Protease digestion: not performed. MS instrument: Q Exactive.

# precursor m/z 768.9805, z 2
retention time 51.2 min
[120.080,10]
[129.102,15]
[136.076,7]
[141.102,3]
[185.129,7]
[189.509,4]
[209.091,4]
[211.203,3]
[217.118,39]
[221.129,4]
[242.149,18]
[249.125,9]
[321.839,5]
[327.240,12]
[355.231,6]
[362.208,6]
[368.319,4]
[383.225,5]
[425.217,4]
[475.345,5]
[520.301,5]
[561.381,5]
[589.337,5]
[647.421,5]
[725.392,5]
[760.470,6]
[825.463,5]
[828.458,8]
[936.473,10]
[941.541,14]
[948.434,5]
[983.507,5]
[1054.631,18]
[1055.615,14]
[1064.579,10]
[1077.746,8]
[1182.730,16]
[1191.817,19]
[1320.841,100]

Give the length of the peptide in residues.
Residues: 14.

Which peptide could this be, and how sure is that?
LAGLKILRVINEPT
Estimated probability: 0.99

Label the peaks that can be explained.
m/z 185.129: b_2
m/z 217.118: y_2
m/z 242.149: b_3
m/z 327.240: a_4
m/z 355.231: b_4
m/z 760.470: prec-NH3++
m/z 828.458: y_7
m/z 941.541: y_8
m/z 1054.631: y_9
m/z 1077.746: b_10
m/z 1182.730: y_10
m/z 1191.817: b_11
m/z 1320.841: b_12

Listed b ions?
b2, b3, b4, b10, b11 and b12.

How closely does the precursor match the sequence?
Calculation gives m/z 768.9772, hence an error of +4.2 ppm.

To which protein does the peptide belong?
Heat shock 70 kDa protein 13 (HSPA13, P48723), residues 192 to 205.